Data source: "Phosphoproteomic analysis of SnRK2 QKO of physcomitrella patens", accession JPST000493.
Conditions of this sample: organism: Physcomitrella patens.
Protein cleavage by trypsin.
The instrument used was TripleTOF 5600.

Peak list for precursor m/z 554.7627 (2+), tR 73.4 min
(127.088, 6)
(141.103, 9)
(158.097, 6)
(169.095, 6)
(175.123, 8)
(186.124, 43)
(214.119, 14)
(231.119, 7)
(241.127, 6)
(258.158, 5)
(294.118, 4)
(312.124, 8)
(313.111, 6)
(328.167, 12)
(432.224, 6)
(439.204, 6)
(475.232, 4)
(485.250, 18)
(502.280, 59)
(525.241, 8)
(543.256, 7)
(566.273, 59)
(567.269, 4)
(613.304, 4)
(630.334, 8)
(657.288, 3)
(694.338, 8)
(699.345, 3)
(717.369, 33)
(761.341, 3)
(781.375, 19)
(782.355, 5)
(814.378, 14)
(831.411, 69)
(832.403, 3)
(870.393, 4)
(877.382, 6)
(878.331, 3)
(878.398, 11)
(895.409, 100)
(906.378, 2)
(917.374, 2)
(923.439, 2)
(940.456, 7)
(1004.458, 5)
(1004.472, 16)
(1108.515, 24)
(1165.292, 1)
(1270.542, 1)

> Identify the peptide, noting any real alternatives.
NVNSQPFM[Oxidation]R [0.95]

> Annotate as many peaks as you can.
186.124 (a2) | 214.119 (b2) | 258.158 (y2-CH4SO) | 328.167 (b3) | 439.204 (y7-H2O++) | 502.280 (y4-CH4SO) | 525.241 (b5-H2O) | 543.256 (b5) | 566.273 (y4) | 694.338 (y5) | 717.369 (y6-CH4SO) | 781.375 (y6) | 831.411 (y7-CH4SO) | 877.382 (y7-H2O) | 878.398 (y7-NH3) | 895.409 (y7) | 917.374 (b8-NH3)

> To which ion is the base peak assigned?
m/z 895.409 is identified as y7, representing the last 7 residues (NSQPFMR), charge 1+.

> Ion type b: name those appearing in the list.
b2, b3 and b5.

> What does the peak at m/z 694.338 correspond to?
Identity of m/z 694.338: y5 - the last 5 residues (QPFMR), charge 1+.